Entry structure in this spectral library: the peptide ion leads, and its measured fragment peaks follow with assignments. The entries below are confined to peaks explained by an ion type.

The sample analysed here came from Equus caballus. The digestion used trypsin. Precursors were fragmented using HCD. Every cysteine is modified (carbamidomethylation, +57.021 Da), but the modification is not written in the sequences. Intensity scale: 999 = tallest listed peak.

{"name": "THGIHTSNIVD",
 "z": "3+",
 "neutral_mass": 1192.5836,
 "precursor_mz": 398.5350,
 "x": [167.093,195.088,211.120,239.114,273.643,296.135,315.163,324.167,358.677,367.683,409.220,415.699,424.704,440.187,546.279,647.328,830.386,848.402],
 "relInt": [192,441,128,999,294,180,134,328,507,302,261,889,811,161,370,117,222,526],
 "label": ["internal-HG-CO","internal-HG","a2","b2","b5++","b3","b6-H2O++","b6++","b7-H2O++","b7++","b4","b8-H2O++","b8++","internal-HTSN","b5","b6","b8-H2O","b8"]}
Chance of being right: 99%

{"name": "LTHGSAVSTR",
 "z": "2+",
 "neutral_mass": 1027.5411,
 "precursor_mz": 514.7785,
 "x": [158.093,167.093,175.119,187.144,195.088,221.104,239.114,259.140,282.119,334.187,346.172,352.198,363.199,398.707,407.712,458.235,462.268,533.304,602.327,620.337,659.348,660.335,677.358,814.418,915.470],
 "relInt": [28,54,89,54,203,27,106,26,25,46,47,31,50,100,501,80,46,82,31,231,59,27,999,167,31],
 "label": ["y1-NH3","internal-HG-CO","y1","a2","internal-HG","internal-TH-H2O","internal-TH","y2-NH3","internal-HGS","b3-H2O","y3-NH3","b3","y3","y8-H2O++","y8++","y9++","y4","y5","y6-H2O","y6","y7-H2O","y7-NH3","y7","y8","y9"]}
Chance of being right: 99%

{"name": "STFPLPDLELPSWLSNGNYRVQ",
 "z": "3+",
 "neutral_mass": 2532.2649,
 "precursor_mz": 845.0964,
 "x": [147.076,159.092,171.076,183.149,185.092,201.123,211.144,213.087,243.134,246.145,298.176,318.145,326.171,353.161,371.171,402.247,423.224,427.220,433.208,455.214,565.310,568.298,665.351,679.351,736.374,833.391,850.417,920.426,937.450,1033.511,1050.533,1236.613,1323.645,1403.680,1420.698],
 "relInt": [102,658,92,234,101,56,135,221,72,62,69,205,207,116,122,139,98,60,92,391,135,250,182,100,356,70,365,217,999,92,307,79,93,132,377],
 "label": ["y1","imm. W","b2-H2O","internal-PL-CO","internal-PS","internal-LS","internal-PL","internal-PD","internal-LE","y2","internal-LPS","b3-H2O","internal-LPD","internal-PSW-H2O","internal-PSW","y3","internal-PLPD","internal-ELPS","b4","internal-PDLE","y4","internal-PDLEL","internal-PLPDLE","y5","y6","y7-NH3","y7","y8-NH3","y8","y9-NH3","y9","y10","y11","y12-NH3","y12"]}
Chance of being right: 99%

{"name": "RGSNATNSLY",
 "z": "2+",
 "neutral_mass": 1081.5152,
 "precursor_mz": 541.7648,
 "x": [182.081,385.680,415.204,486.242,496.234,587.290,701.336,760.367,770.354,788.367,873.457,901.457],
 "relInt": [492,418,295,567,163,479,646,999,684,989,752,137],
 "label": ["y1","b8-H2O++","b4","b5","y4","b6","b7","a8","b8-H2O","b8","a9","b9"]}
Chance of being right: 99%

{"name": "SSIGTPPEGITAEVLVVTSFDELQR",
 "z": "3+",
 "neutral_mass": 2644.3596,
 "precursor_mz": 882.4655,
 "x": [173.128,175.119,185.165,201.123,213.160,229.118,270.146,416.260,428.213,446.224,494.262,545.307,660.332,807.400,894.440,995.481,1094.550,1100.572,1193.622,1240.610,1306.709],
 "relInt": [107,246,169,479,94,258,100,183,300,105,189,333,221,464,999,954,701,165,301,107,205],
 "label": ["internal-SI-CO","y1","internal-VL-CO","internal-SI","internal-VL","internal-EV","b3-H2O","y3","b5-H2O","b5","internal-PPEGI","y4","y5","y6","y7","y8","y9","y20++","y10","b13","y11"]}
Chance of being right: 90%